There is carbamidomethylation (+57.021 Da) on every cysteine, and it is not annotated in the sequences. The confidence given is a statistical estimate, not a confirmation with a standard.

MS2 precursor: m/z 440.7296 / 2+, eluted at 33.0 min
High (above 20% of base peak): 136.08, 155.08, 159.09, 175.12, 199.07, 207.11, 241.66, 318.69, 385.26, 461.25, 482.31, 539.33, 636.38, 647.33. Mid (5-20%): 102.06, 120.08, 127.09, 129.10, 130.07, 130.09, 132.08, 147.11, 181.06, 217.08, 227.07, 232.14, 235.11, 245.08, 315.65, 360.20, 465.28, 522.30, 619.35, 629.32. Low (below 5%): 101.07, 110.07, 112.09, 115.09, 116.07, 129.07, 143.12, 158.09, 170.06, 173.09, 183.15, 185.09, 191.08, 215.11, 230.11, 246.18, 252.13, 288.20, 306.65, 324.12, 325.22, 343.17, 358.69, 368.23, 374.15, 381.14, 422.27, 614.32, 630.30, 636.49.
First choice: EDPGPPIR [99%]
Molecular formula: C38H61N11O13; Monoisotopic mass: 879.4450 Da; Share of listed intensity explained: 60%; Protein match: TPM domain-containing protein (D9Q98_001747, A0A9D4YZN1); Organism: Chlorella vulgaris; Residues the ladder does not order: E1-D2
Ions assigned:
a1: 102.06
immonium R-NH3: 112.09
internal PG-CO: 127.09
internal PG: 155.08
y1-NH3: 158.09
y1: 175.12
a2: 217.08
b2-H2O: 227.07
y4(2+): 241.66
b2: 245.08
internal PGP: 252.13
y2: 288.20
y6(2+): 318.69
b3-H2O: 324.12
y3-NH3: 368.23
b4-H2O: 381.14
y3: 385.26
y4-NH3: 465.28
y4: 482.31
y5-NH3: 522.30
y5: 539.33
y6-NH3: 619.35
y6: 636.38

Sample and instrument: The sample is from Chlorella vulgaris. Pellets bead-homogenised in TRIS/NaCl/TCEP buffer with CHAPS rinse; acetone precipitation, TCEP reduction, iodoacetamide alkylation, trypsin digestion, C18 stage-tip desalting; nano-LC reversed-phase C18 245 min gradient on Q Exactive, DDA Top10 HCD, label-free. Cleavage enzyme: trypsin. These are HCD spectra acquired on Q Exactive.